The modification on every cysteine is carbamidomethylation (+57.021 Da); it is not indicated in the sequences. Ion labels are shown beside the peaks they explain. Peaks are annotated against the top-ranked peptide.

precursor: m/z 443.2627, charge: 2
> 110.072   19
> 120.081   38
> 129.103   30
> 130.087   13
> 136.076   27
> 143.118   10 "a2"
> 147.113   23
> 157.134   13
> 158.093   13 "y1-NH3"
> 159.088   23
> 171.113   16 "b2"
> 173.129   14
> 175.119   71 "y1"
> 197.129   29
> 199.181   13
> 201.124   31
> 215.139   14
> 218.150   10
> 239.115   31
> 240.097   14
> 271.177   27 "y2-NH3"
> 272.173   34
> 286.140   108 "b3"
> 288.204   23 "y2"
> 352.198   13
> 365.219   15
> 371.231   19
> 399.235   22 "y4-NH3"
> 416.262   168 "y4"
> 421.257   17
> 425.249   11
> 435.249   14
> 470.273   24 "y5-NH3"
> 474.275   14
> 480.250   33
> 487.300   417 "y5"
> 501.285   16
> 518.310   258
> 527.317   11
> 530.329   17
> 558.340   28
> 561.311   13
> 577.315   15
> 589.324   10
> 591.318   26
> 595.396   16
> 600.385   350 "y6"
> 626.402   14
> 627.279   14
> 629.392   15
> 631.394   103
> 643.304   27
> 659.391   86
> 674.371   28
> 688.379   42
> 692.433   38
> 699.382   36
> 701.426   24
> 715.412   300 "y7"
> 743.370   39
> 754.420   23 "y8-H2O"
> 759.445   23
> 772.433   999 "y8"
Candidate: IGDIAGALR
Match confidence: 0.50
Close rivals: LGDLAGALR (0.50)
The I/L forms fit the peaks equally well.

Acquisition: Species listed for the study: Homo sapiens and Toxoplasma gondii RH. Sample conditions: strain: RH AP2XII-1 mAID / AP2XI-2 mAID; material: infected human foreskin fibroblast cells; genotype: AP2XII-1 and AP2XI-2 conditional double knockdown (auxin-inducible degron); treatment: indole-3-acetic acid (AP2 depletion); time: 48 h; medium: DMEM with 10% fetal bovine serum. Peptides were generated by digestion with trypsin. Instrument used: Q Exactive HF.